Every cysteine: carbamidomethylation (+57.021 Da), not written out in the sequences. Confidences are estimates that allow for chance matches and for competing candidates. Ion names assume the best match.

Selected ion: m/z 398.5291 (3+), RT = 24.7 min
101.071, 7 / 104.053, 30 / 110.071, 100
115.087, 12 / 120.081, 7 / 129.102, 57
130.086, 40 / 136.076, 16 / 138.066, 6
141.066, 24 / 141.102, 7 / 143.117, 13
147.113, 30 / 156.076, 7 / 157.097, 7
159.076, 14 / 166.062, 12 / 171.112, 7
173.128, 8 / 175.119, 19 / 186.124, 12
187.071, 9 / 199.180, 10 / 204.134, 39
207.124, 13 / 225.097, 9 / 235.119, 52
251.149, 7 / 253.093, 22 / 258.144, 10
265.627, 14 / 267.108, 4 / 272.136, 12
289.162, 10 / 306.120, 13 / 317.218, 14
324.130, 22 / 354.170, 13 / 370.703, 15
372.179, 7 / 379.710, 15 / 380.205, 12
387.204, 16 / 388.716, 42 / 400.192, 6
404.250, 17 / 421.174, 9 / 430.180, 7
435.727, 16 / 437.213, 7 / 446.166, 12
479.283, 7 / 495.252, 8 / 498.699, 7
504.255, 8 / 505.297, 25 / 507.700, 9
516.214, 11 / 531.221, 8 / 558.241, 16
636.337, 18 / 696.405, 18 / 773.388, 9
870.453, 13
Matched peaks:
104.053 imm M
110.071 imm H
129.102 y1-H2O+
130.086 y1-NH3+
143.117 internal LG-CO
147.113 y1+
159.076 a2+
171.112 internal LG
186.124 y2-H2O+
187.071 b2+
204.134 y2+
207.124 internal HP-CO
225.097 internal DH-CO
235.119 internal HP
253.093 internal DH
258.144 internal SLG
306.120 b3-H2O+
317.218 y3+
324.130 b3+
372.179 internal HPH
387.204 y7++
404.250 y4+
430.180 b8-H2O++
435.727 y8++
495.252 y9-H2O++
504.255 y9++
505.297 y5+
558.241 b5+
636.337 y6+
870.453 y8+
Matches:
1. ADHPHMTSLGK, near certain, 99%
PTMs: none
Formula: C50H80N16O16S
Explained intensity: 63%
Protein: Spermatogenesis-associated protein 31E1 (SPATA31E1, Q6ZUB1)
Position in protein: 386-396
Taxon: Homo sapiens
Observed mass: 1192.565 Da
Order not fixed by the main ion series: A1-D2

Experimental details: The analysed material came from Homo sapiens. Recorded for this sample: material: ejaculated spermatozoa. Proteins were subjected to digestion with trypsin. Fragmentation: HCD.